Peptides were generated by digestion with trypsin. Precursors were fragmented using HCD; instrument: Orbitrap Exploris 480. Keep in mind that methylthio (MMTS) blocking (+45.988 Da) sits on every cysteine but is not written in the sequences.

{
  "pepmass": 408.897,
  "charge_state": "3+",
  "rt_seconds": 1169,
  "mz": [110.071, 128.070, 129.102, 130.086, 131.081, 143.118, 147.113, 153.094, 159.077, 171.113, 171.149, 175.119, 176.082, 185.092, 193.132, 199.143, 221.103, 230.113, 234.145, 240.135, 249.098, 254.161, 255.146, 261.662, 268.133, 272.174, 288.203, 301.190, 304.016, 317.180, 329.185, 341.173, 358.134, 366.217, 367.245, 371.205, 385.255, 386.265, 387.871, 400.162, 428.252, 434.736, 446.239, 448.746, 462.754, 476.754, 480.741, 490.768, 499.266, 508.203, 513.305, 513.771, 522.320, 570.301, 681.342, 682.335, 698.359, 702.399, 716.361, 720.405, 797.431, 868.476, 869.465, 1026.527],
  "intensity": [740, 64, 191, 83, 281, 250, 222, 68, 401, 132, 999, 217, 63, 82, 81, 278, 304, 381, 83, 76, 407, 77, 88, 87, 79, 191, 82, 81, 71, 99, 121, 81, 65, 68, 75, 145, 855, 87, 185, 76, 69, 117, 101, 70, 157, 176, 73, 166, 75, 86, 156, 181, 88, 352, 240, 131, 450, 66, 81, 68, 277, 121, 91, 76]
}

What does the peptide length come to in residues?
The peptide is 12 residues long.

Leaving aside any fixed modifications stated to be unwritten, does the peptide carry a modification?
The answer is no.

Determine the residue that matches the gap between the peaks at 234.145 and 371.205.
The spacing comes out at 137.060. That corresponds to histidine (H), residue mass 137.059.

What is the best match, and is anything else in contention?
1) VVSAAVQAQHSK (secure)

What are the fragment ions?
110.071 -> imm(H), 129.102 -> y1-H2O, 130.086 -> y1-NH3, 147.113 -> y1, 171.149 -> a2, 199.143 -> b2, 230.113 -> int(SAA), 234.145 -> y2, 329.185 -> int(VSAA), 341.173 -> y6-NH3++, 371.205 -> y3, 428.252 -> b5, 434.736 -> y8++, 499.266 -> y4, 513.771 -> y10++, 570.301 -> y5, 698.359 -> y6, 797.431 -> y7, 1026.527 -> y10

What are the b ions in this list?
b2 and b5.

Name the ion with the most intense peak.
You are looking at a2 at m/z 171.149, which corresponds to the first 2 residues (VV), charge 1+, minus CO.

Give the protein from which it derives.
Rab3 GTPase-activating protein non-catalytic subunit (Rab3gap2, Q5U1Z0), residues 1218 to 1229; the same sequence is also encoded elsewhere (other genes: 1).

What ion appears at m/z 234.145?
Peak m/z 234.145 -> y2: the last 2 residues (SK), charge 1+.